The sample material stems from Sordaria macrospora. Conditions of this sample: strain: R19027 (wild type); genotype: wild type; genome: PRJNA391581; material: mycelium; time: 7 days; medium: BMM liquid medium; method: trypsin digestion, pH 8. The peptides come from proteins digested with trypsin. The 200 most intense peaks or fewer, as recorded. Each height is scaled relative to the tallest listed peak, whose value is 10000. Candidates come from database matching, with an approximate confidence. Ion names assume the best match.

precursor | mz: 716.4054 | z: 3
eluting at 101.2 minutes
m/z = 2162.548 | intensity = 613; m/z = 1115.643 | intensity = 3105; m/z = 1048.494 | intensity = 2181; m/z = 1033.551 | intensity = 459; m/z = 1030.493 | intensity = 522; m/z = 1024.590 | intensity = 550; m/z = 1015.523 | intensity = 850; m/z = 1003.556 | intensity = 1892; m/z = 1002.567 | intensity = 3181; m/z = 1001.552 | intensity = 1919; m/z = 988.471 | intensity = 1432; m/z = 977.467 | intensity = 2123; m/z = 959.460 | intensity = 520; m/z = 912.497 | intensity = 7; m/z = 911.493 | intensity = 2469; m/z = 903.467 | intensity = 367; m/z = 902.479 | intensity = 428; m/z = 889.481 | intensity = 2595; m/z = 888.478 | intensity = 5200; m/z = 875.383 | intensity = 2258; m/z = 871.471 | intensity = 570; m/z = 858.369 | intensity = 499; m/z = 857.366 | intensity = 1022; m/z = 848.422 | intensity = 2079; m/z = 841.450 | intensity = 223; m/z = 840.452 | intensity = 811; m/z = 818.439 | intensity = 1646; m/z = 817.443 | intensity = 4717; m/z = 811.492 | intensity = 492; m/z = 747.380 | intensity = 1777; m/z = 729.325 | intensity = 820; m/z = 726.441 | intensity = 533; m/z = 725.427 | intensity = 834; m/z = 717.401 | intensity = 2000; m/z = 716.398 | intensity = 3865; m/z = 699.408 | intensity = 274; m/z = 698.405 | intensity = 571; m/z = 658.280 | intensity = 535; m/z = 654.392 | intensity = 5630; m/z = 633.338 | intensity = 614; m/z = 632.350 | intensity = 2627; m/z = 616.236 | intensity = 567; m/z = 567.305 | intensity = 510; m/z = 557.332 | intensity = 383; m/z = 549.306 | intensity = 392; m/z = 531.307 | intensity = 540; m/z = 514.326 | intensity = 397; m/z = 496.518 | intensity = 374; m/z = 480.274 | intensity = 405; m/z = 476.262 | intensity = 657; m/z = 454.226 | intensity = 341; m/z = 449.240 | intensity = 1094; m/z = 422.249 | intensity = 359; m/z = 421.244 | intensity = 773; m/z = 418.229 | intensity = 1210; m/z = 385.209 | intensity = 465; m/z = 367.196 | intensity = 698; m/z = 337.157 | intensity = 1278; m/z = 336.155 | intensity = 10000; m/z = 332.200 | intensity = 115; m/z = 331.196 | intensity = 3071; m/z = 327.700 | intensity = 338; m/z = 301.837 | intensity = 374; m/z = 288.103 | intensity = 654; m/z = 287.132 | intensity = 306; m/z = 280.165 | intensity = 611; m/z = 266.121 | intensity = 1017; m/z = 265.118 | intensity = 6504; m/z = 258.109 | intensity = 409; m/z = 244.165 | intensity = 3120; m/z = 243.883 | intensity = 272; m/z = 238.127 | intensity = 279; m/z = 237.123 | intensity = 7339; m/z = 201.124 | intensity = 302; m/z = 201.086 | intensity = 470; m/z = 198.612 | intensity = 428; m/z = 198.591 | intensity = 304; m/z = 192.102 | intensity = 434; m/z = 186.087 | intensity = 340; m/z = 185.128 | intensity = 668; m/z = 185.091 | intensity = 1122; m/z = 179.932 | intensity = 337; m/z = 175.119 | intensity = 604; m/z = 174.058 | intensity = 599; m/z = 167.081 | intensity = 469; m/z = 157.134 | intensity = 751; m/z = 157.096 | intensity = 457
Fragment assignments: 244.17 (y2+) | 331.20 (y3+) | 418.23 (y4+) | 531.31 (y5+) | 817.44 (y8+) | 888.48 (y9+) | 1001.55 (y10+) | 265.12 (b2+) | 336.16 (b3+) | 449.24 (b4+) | 1033.55 (b10+) | 157.10 (y3-H2O++) | 549.31 (y11-NH3++) | 237.12 (a2+) | 421.24 (a4+) | 716.40 (parent+++) | 157.13 (int(AI-CO)) | 167.08 (int(PS-H2O)) | 185.09 (int(PS)) | 185.13 (int(AI)) | 186.09 (int(GQ)) | 201.12 (int(SI)) | 287.13 (int(TGQ)) | 385.21 (int(PSIS)) | 238.13 (a2+ iso1) | 266.12 (b2+ iso1) | 332.20 (y3+ iso1) | 337.16 (b3+ iso1) | 422.25 (a4+ iso1) | 818.44 (y8+ iso1) | 889.48 (y9+ iso1)
Sequences that fit:
  TYAIPSISSLLLATGQLSSPK, confident
Calculated mass: 2146.1885 Da
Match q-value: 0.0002
Source protein: ER-bound oxygenase mpaB/mpaB'/Rubber oxygenase catalytic domain-containing protein (SMACR_04136, A0A8S8ZSH3)
Location: 113-133
Species: Sordaria macrospora
Measured neutral mass: 2146.194 Da
Order taken from the database: T1-Y2, P5-L10, T14-Q16, P20-K21